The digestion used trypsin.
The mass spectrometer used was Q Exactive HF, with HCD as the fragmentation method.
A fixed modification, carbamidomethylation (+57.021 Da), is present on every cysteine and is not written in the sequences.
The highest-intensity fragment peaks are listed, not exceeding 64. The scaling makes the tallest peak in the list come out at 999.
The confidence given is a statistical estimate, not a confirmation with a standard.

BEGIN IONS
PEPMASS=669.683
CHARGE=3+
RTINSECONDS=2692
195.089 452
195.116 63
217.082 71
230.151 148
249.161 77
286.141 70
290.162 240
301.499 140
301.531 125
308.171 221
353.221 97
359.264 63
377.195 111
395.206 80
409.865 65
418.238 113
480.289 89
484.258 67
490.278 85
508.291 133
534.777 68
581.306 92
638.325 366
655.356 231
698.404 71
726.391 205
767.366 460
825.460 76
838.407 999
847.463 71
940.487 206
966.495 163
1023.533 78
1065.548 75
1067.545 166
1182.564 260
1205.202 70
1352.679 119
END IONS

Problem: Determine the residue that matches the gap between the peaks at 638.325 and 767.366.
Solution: Subtraction gives 129.041, which matches the residue mass of glutamate (E) (129.043).

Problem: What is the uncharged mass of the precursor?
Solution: Neutral mass = 3 × (m/z − 1.00728) = 2006.027 Da.

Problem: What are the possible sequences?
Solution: {"HGISLFAVDTKAEGYSVGR": "confident, 99%"}

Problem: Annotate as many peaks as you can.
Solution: 838.407 (y8); 767.366 (y7); 195.089 (b2); 638.325 (y6); 1182.564 (y11); 290.162 (b3-H2O); 655.356 (b6); 308.171 (b3); 940.487 (b9); 726.391 (b7); 1067.545 (y10); 966.495 (y9); 230.151 (internal-TK); 508.291 (b5); 1352.679 (y13); 418.238 (y4); 377.195 (b4-H2O); 581.306 (y5); 480.289 (a5); 490.278 (b5-H2O); 395.206 (b4); 1023.533 (b10-H2O); 825.460 (b8); 217.082 (internal-DT); 286.141 (internal-AVD)

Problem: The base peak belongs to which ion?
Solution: The signal at m/z 838.407 is annotated y8: the last 8 residues (AEGYSVGR), charge 1+.

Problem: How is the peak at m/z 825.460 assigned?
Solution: The identity of the m/z 825.460 peak is b8: the first 8 residues (HGISLFAV), charge 1+.